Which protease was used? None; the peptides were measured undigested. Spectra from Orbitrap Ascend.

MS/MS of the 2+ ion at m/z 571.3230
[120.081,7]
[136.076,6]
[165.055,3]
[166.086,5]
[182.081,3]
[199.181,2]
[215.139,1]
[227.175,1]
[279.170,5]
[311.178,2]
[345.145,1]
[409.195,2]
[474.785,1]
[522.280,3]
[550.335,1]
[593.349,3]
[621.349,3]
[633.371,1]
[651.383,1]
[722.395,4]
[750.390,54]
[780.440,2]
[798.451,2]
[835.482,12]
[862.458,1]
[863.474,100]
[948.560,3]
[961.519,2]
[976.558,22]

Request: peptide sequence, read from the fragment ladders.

Given a precursor m/z of 571.3230 and a charge of 2+, the neutral mass equals 1140.631 Da.

From the N-terminus, the b series, with one proton (1.007) as its origin:
b ion 409.195: +408.188 = unidentified residues
b ion 522.280: +113.085 = L/I
b ion 621.349: +99.069 = V
b ion 750.390: +129.041 = E
b ion 863.474: +113.084 = L/I
b ion 976.558: +113.084 = L/I
Remainder from the last b ion to MH+ minus water: 147.07 = F

Partial sequence: [408.188 Da]LVELLF. Each L may be isoleucine.

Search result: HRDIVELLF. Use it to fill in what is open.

408.188 Da is HRD, whose residues add up to 408.187.
Whole peptide: calculated 1140.629 Da, measured 1140.631.

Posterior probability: 0.99
Matched peaks: imm(F) (120.081), y1 (166.086), internal LL-CO (199.181), internal LL (227.175), y2 (279.170), b5++ (311.178), b3 (409.195), b4 (522.280), a5 (593.349), b5 (621.349), a6 (722.395), b6 (750.390), a7 (835.482), b7 (863.474), a8 (948.560), b8 (976.558)